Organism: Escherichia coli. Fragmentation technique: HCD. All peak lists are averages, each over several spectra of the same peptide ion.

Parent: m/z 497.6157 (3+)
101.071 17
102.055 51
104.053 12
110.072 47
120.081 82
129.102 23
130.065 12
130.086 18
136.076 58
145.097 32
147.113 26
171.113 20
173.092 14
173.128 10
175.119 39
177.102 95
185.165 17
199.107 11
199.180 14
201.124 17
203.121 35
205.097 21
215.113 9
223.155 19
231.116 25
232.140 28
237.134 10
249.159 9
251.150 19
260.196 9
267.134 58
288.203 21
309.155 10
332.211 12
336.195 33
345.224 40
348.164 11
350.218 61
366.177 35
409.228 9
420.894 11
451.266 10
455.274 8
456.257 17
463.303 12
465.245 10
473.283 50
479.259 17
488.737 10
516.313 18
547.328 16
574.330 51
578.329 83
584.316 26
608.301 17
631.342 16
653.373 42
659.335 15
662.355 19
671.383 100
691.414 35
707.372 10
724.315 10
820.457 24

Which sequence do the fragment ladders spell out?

A precursor at m/z 497.6157 with charge 3+ means a neutral mass of 1489.825 Da.

y-ion series, C-terminus onward, starting at 19.018 (water plus a proton):
y1 175.119: +156.101 = R
y2 232.140: +57.021 = G
y3 345.224: +113.084 = L/I
y4 473.283: +128.059 = Q
y5 574.330: +101.047 = T
y6 671.383: +97.053 = P
Final y -> MH+: 819.45 = a stretch that the mass alone does not identify

In the b series, reading runs from the N-terminus and begins at a proton (1.007):
b ion 350.218: +349.211 = a stretch that the mass alone does not identify
b ion 463.303: +113.085 = L/I
b ion 578.329: +115.026 = D
b ion 691.414: +113.085 = L/I
b ion 820.457: +129.043 = E

Result: [349.211 Da]LDLEPTQLGR, incomplete where a mass is shown. Each L may be isoleucine.

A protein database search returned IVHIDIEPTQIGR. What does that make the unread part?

IVH accounts for the 349.211 gap (calc. 349.211).
Total: 1489.825 Da calculated, 1489.825 Da from the precursor.

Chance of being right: 99%
Peak identities:
y1	175.119
y2	232.140
y3	345.224
y4	473.283
y5	574.330
y6	671.383
y6^2	336.195
b3	350.218
b4	463.303
b5	578.329
b6	691.414
b7	820.457
y2-NH3	215.113
y4-H2O	455.274
y4-NH3	456.257
y6-H2O	653.373
b3-H2O	332.211
a2	185.165
internal IG	171.113
internal PT	199.107
internal HI-CO	223.155
internal VH	237.134
internal HI	251.150
internal HID	366.177
internal VHID	465.245
internal HIDI	479.259
Imm-Q	101.071
Imm-E	102.055
Imm-H	110.072